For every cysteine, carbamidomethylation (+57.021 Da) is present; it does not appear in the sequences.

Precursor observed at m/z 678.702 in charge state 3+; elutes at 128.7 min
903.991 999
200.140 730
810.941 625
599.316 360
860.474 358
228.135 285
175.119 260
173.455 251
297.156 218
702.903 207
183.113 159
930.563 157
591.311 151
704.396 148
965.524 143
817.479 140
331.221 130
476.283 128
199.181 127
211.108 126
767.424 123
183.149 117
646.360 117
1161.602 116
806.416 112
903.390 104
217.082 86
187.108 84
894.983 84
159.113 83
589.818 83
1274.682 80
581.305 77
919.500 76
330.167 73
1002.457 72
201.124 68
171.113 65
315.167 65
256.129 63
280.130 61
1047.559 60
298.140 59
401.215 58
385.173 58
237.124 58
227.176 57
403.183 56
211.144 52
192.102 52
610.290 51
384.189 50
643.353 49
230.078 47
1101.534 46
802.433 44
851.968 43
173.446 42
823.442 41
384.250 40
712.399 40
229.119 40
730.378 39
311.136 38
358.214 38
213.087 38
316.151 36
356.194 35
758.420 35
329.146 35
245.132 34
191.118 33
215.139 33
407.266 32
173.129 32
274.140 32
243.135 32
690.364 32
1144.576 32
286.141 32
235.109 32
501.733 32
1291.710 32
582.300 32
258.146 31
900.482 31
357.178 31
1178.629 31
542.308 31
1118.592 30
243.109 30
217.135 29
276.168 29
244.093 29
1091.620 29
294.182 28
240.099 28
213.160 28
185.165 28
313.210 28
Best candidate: NLSVSEILNQIYTVERR (99%)
Mods: none
Calculated monoisotopic mass: 2033.0906 Da
Explained intensity: 66%
Cleavages seen: 10 of 16
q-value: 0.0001
Protein's organism: Fusobacterium nucleatum
Measured neutral mass: 2033.084 Da
Identified fragments: 159.113 [int. SV-CO], 173.129 [int. LS-CO], 175.119 [y1], 183.113 [int. LS-H2O], 187.108 [int. SV], 199.181 [int. IL-CO], 200.140 [a2], 201.124 [int. LS], 211.108 [b2-NH3], 215.139 [int. EI-CO], 217.082 [int. SE], 227.176 [int. IL], 228.135 [b2], 229.119 [int. VE], 243.109 [int. NQ], 243.135 [int. EI], 256.129 [int. SVS-H2O], 274.140 [int. SVS], 297.156 [b3-H2O], 298.140 [b3-NH3], 313.210 [y2-H2O], 315.167 [b3], 316.151 [int. VSE], 330.167 [int. SEI], 331.221 [y2], 356.194 [int. LNQ], 403.183 [int. SVSE], 542.308 [y4-NH3], 581.305 [y9-NH3²⁺], 589.818 [y9²⁺], 643.353 [y5-NH3], 646.360 [y10²⁺], 702.903 [y11²⁺], 758.420 [y12-H2O²⁺], 767.424 [y12²⁺], 802.433 [y13-NH3²⁺], 806.416 [y6-NH3], 810.941 [y13²⁺], 823.442 [y6], 851.968 [y14-NH3²⁺], 860.474 [y14²⁺], 894.983 [y15-H2O²⁺], 903.991 [y15²⁺], 919.500 [y7-NH3], 1047.559 [y8-NH3], 1161.602 [y9-NH3], 1178.629 [y9], 1274.682 [y10-NH3], 1291.710 [y10]

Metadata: The sample material stems from Fusobacterium nucleatum subsp. nucleatum ATCC 23726. Sample conditions: strain: ATCC 23726; material: cells; genome: NZ_CP028109.1. Protein cleavage by trypsin. The peptide ions were fragmented by HCD; the mass spectrometer was Orbitrap Fusion.